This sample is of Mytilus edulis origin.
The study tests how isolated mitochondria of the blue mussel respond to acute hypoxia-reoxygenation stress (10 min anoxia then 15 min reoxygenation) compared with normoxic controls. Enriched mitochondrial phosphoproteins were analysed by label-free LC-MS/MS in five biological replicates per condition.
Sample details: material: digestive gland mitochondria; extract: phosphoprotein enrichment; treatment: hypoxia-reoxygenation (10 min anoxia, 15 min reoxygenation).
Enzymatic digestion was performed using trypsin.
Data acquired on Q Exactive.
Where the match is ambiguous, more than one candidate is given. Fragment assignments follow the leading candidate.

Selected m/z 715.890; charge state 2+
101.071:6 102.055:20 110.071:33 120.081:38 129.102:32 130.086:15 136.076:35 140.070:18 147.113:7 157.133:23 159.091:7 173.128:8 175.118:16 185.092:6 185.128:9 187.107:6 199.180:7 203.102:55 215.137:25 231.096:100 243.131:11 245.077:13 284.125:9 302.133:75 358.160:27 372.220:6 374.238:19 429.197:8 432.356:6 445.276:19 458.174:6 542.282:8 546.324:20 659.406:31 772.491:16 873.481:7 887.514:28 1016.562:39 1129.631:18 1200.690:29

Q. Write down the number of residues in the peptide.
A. 13 residues in total.

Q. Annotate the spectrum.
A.
- Imm-E, 102.055
- y1-H2O, 129.102
- y1-NH3, 130.086
- y1, 147.113
- int. AL-CO, 157.133
- int. AL, 185.128
- a2, 203.102
- int. LT, 215.137
- b2, 231.096
- int. LE, 243.131
- int. ED, 245.077
- b3-H2O, 284.125
- b3, 302.133
- int. LED, 358.160
- y3, 374.238
- int. ALED, 429.197
- y4, 445.276
- y5, 546.324
- y6, 659.406
- y7, 772.491
- y8, 887.514
- y9, 1016.562
- y10, 1129.631
- y11, 1200.690

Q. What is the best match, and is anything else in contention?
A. TEALEDILTANIK - firm, 99%